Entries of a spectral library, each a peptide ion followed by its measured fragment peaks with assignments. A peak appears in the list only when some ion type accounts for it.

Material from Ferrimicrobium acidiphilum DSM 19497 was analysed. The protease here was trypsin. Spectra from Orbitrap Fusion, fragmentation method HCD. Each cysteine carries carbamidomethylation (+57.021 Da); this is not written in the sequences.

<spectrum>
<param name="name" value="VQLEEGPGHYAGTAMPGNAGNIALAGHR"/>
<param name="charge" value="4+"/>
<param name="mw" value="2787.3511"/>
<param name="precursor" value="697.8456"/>
<Mz>211.108 228.135 269.125 340.163 341.219 369.201 440.238 454.758 511.228 553.323 615.825 689.855 705.839 725.368 730.696 737.445 771.353 773.711 804.411 816.726 817.059 839.920 851.488 854.420 854.753 908.508 969.446 979.546 1093.589 1150.609 1230.638 1247.664 1410.667 1541.707</Mz>
<relInt>2893 10000 2093 1268 1669 2054 2893 839 2089 3883 2250 2645 1754 839 1295 2559 1256 1152 1275 1755 3101 894 2107 4987 9518 7053 1112 2355 888 1610 1263 7628 787 1710</relInt>
<label>"b(2)-NH3" "b(2)" "internal PGN" "internal PGNA" "b(3)" "y(3)" "y(4)" "y(9)++" "internal PGNAGN" "y(5)" "y(13)-NH3++" "y(14)++" "b(14)++" "y(15)++" "y(23)+++" "y(7)" "b(15)++" "y(24)+++" "y(17)++" "y(25)+++" "y(25)+++ 13C" "y(18)++" "y(8)" "y(26)+++" "y(26)+++ 13C" "y(9)" "b(20)++" "y(10)" "y(11)" "y(12)" "y(13)-NH3" "y(13)" "b(14)" "b(15)"</label>
</spectrum>
ID confidence: very high

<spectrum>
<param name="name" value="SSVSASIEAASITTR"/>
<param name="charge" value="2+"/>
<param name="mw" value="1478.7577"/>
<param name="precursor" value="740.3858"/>
<Mz>159.076 175.070 175.118 187.107 228.096 246.108 256.128 274.140 343.161 361.172 377.214 414.197 432.209 490.300 501.230 519.241 577.331 614.318 648.368 719.405 830.443 848.449 961.533 1030.555 1048.566 1101.591 1119.603 1206.635 1305.704</Mz>
<relInt>353 508 271 293 316 359 1617 566 832 574 994 825 382 478 659 356 2532 258 2854 3894 495 10000 3904 283 9341 324 3457 6001 406</relInt>
<label>"internal SA" "b(2)" "y(1)" "internal SV" "internal SAS-H2O" "internal SAS" "b(3)-H2O" "b(3)" "b(4)-H2O" "b(4)" "y(3)" "b(5)-H2O" "b(5)" "y(4)" "b(6)-H2O" "b(6)" "y(5)" "b(7)-H2O" "y(6)" "y(7)" "y(8)-H2O" "y(8)" "y(9)" "y(10)-H2O" "y(10)" "y(11)-H2O" "y(11)" "y(12)" "y(13)"</label>
</spectrum>
ID confidence: very high